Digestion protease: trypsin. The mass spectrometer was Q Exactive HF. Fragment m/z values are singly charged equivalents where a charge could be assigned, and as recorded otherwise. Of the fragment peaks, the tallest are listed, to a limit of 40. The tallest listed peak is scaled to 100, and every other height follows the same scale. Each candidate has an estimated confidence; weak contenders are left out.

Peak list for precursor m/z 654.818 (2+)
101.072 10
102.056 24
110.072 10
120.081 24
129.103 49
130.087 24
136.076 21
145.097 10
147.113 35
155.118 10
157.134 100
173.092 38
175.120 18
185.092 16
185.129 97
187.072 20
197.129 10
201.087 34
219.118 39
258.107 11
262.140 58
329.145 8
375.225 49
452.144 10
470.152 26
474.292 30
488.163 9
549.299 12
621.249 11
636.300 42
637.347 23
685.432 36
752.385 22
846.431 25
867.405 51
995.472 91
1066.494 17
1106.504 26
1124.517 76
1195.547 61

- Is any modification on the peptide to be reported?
  No modification to report.

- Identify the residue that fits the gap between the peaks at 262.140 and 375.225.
  Difference 113.085, in line with leucine or isoleucine (L/I) (residue mass 113.084).

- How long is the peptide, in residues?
  Peptide length = 12 residues.

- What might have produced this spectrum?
  1. IAEGADDYVIDK [99%]

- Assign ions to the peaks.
  157.13: a(2)
185.13: b(2)
995.47: y(9)
1124.52: y(10)
1195.55: y(11)
262.14: y(2)
867.41: y(7)
375.23: y(3)
129.10: y(1)-H2O
173.09: internal AE-CO
147.11: y(1)
201.09: internal AE
474.29: y(4)
1106.50: y(10)-H2O
102.06: immonium E
130.09: y(1)-NH3
752.39: y(6)
136.08: immonium Y
187.07: internal EG
258.11: internal AEG
329.15: internal AEGA

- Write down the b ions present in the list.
  b2.

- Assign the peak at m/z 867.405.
  The peak at m/z 867.405 comes from y(7), that is, the last 7 residues (DDYVIDK), charge 1+.

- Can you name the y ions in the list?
  y1, y2, y3, y4, y6, y7, y9, y10 and y11.